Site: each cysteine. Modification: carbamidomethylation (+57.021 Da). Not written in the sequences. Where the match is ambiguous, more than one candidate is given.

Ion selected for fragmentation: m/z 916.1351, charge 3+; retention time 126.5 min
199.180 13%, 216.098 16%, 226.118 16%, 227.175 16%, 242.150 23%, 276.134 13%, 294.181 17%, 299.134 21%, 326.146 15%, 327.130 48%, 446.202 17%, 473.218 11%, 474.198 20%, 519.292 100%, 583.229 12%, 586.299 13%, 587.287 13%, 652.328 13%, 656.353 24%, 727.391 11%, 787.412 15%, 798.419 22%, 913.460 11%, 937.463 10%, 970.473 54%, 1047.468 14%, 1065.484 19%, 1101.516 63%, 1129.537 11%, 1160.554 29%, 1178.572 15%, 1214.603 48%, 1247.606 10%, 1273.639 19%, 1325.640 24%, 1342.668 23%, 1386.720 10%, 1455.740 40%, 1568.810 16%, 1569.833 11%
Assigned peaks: y4 at 519.29 | y10 at 1101.52 | y9 at 970.47 | b4-NH3 at 327.13 | y11 at 1214.60 | y13 at 1455.74 | b12-H2O at 1160.55 | y12-NH3 at 1325.64 | y5 at 656.35 | int(LQ) at 242.15 | y12 at 1342.67 | y7 at 798.42 | b5-NH3 at 474.20 | b11 at 1065.48 | b13-H2O at 1273.64 | y2 at 294.18 | b2 at 216.10 | int(PQ) at 226.12 | y14 at 1568.81 | int(LI) at 227.18 | b12 at 1178.57 | b4-H2O at 326.15 | b11-H2O at 1047.47 | b6-H2O at 586.30 | int(LI-CO) at 199.18 | b6-NH3 at 587.29 | int(QF) at 276.13 | y6 at 727.39 | y8 at 913.46 | b5-H2O at 473.22 | b14-H2O at 1386.72
Proposed peptide: QSGAFLSTSEGLILQLMGDAAHPQFK (99%)
Modifications: none | Error: +1.4 ppm | Matched intensity: 86% | Bond coverage: 14 of 25 | Neutral mass: 2745.383 Da | Order taken from the database: Q1-S2, G3-G11, P23-Q24, F25-K26

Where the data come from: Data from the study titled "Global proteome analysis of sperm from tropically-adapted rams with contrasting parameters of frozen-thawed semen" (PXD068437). Derived from Ovis aries. Proteolysis: trypsin. Recorded on Q Exactive Plus.